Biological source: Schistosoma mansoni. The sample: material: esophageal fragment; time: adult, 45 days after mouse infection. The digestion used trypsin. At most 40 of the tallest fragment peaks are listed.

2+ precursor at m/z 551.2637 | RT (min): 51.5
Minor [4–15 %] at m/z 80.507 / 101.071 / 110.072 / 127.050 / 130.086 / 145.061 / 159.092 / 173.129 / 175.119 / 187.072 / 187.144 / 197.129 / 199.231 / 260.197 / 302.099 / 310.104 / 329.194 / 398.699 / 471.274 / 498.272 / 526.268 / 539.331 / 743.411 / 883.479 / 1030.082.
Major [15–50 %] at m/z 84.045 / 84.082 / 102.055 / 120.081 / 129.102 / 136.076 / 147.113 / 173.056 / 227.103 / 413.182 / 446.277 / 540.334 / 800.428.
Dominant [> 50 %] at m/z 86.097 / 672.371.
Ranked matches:
1) N(+0.98)GEGAPEWLK, 98%
Elemental formula: C49H72N12O17 | Calculated monoisotopic mass: 1100.5138 Da | Mass error: -0.9 ppm | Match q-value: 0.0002 | Source protein: Clathrin light chain (G4VQS3) | Position in protein: 35-44 | Organism: Schistosoma mansoni | Observed mass: 1100.513 Da | Order taken from the database: N1-G2, P6-E7
Ions assigned:
  147.113 y1
  260.197 y2
  446.277 y3
  672.371 y5
  743.411 y6
  800.428 y7
  173.056 b2
  302.099 b3
  129.102 y1-H2O
  130.086 y1-NH3
  145.061 a2
  187.072 internal GE
  227.103 internal PE
  413.182 internal PEW
  526.268 internal PEWL
  84.045 E-H2O immonium
  84.082 K-NH3 immonium
  86.097 L/I immonium
  102.055 E immonium
  159.092 W immonium